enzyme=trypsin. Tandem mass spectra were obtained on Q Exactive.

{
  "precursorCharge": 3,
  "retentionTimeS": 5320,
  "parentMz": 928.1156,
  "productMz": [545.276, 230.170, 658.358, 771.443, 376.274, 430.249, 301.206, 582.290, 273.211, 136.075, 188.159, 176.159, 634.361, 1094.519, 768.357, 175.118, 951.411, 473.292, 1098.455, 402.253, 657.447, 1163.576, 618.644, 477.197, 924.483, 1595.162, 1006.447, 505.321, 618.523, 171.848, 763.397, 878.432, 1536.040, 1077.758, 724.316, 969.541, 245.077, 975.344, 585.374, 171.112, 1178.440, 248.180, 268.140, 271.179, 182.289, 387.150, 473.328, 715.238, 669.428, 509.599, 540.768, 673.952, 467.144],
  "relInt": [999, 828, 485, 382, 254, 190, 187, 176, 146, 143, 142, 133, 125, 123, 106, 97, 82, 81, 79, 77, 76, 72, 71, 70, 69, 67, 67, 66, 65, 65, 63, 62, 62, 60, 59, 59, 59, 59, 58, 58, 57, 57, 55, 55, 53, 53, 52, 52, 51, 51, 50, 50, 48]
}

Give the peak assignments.
136.075: imm. Y
230.170: cleaved tag
245.077: int(ED)
273.211: a1
301.206: b1
376.274: y1
402.253: a2
430.249: b2
477.197: int(PTYD)
505.321: y2
545.276: b3
582.290: y7(2+)
634.361: y3
658.358: b4
763.397: y4
768.357: y10(2+)
771.443: b5
878.432: y5
969.541: b7
1006.447: y14(2+)
1163.576: y7

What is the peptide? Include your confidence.
* [TMT6plex]-AEDILPTYDQEDREDEEEK[TMT6plex]: 99%

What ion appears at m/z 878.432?
You are looking at y5 at m/z 878.432, which corresponds to the last 5 residues (DEEEK), charge 1+.

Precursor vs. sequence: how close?
theoretical_mz=928.1151; error=+0.6 ppm.

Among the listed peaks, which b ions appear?
b1, b2, b3, b4, b5 and b7.

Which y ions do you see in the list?
y1, y2, y3, y4, y5, y7, y10 and y14.